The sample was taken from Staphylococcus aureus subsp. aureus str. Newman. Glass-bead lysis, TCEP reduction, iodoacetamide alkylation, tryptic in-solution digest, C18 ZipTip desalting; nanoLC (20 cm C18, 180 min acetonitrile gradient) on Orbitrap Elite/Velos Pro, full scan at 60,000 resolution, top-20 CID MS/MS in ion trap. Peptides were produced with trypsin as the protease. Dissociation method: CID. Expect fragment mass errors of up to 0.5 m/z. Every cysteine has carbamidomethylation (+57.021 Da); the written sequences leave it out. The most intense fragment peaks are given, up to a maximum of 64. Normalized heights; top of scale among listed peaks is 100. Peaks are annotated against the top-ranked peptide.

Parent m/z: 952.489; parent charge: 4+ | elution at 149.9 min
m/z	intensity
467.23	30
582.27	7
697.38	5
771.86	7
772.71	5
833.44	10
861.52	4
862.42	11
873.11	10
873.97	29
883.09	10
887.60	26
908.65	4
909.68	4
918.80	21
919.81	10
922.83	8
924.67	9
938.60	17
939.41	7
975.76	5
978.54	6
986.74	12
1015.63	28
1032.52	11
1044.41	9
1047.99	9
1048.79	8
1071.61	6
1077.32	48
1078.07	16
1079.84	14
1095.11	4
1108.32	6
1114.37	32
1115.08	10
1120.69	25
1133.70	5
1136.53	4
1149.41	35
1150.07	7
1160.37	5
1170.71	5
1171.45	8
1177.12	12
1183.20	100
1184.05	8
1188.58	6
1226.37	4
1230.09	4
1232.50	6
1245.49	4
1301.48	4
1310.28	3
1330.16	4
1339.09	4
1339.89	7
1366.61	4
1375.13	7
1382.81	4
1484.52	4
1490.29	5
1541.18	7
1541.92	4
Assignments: {"467.23": "y4", "582.27": "y5", "697.38": "y6", "833.44": "y7", "873.11": "y16^2", "873.97": "y24^3", "918.80": "b17^2", "922.83": "y17^2", "938.60": "y26^3", "986.74": "y18^2", "1015.63": "y28^3", "1044.41": "y19^2", "1077.32": "y30^3", "1079.84": "y20^2", "1114.37": "b31^3", "1149.41": "y32^3", "1177.12": "y33-H2O^3", "1183.20": "y33^3", "1188.58": "b11", "1310.28": "y24^2", "1339.09": "b25^2"}
Best match: LFTSESVTEGHPDK[Label:13C(6)15N(2)]IADQVSDAILDAILK[Label:13C(6)15N(2)]DDPNAR[Label:13C(6)15N(4)], probability 99%
Molecular formula: C145[13C]18H262N36[15N]8O59; Bonds covered: 16 of 34; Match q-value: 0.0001; From protein: S-adenosylmethionine synthase (metK, A6QHX0); Organism: Staphylococcus aureus; Residues whose order the peaks leave open: L1-F2, S4-E5, S6-V7, T8-E9, G10-H11, P12-I15, S20-D25, A26-L28, P32-R35